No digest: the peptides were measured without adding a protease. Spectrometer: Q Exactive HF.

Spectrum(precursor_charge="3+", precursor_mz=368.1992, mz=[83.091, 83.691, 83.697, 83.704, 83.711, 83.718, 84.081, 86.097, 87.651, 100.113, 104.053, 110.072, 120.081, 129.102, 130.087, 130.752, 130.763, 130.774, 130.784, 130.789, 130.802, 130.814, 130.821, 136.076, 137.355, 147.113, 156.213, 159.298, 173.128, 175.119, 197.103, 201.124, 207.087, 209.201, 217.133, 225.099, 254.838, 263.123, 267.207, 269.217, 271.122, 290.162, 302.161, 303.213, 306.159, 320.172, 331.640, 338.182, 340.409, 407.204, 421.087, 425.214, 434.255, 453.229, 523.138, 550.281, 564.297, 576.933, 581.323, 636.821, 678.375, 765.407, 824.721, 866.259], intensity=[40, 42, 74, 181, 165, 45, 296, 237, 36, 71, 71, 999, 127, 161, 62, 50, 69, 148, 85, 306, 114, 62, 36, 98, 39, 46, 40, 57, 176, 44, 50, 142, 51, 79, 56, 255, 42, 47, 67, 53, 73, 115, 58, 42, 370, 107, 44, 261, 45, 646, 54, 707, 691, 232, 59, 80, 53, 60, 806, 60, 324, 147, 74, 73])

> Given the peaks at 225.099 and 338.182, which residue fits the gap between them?
Taking the difference yields 113.083, in agreement with leucine or isoleucine (L/I), residue mass 113.084.

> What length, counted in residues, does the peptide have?
Number of residues: 9.

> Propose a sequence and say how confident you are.
HSISPFMRK
Confidence in the match: 99%

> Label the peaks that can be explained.
y1+ = 147.113 | y2+ = 303.213 | y3+ = 434.255 | y4+ = 581.323 | y5+ = 678.375 | y6+ = 765.407 | b2+ = 225.099 | b3+ = 338.182 | b4+ = 425.214 | y1-H2O+ = 129.102 | y1-NH3+ = 130.087 | y4-NH3+ = 564.297 | b2-H2O+ = 207.087 | b3-H2O+ = 320.172 | b4-H2O+ = 407.204 | a2+ = 197.103 | SI-CO internal = 173.128 | SI internal = 201.124 | K-NH3 immonium = 84.081 | L/I immonium = 86.097 | M immonium = 104.053 | H immonium = 110.072 | F immonium = 120.081

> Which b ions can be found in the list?
b2, b3 and b4.